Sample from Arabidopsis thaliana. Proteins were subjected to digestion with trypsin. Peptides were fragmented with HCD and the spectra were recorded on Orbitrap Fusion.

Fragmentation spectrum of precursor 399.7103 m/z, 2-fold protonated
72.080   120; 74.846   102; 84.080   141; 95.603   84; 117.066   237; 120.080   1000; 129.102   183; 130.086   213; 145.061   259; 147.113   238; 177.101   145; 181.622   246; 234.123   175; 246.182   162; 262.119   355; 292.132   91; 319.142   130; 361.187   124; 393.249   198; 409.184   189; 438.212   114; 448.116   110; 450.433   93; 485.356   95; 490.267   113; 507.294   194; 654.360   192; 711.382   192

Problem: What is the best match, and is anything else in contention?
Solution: SGFNFVK
Certainty: high
Other contenders: nothing close

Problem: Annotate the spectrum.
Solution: immonium V at 72.08, immonium K-NH3 at 84.08, a(2) at 117.07, immonium F at 120.08, y(1)-H2O at 129.10, y(1)-NH3 at 130.09, b(2) at 145.06, y(1) at 147.11, int. FN-CO at 234.12, y(2) at 246.18, int. FN at 262.12, b(3) at 292.13, int. GFN at 319.14, int. NFV at 361.19, y(3) at 393.25, int. FNF at 409.18, y(4)-NH3 at 490.27, y(4) at 507.29, y(5) at 654.36, y(6) at 711.38

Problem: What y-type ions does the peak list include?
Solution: y1, y2, y3, y4, y5 and y6.

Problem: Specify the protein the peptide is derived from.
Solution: Appr-1-p processing enzyme family protein (At1g69340, Q94JV1), residues 352 to 358 (not unique: other genes encoding it, 2).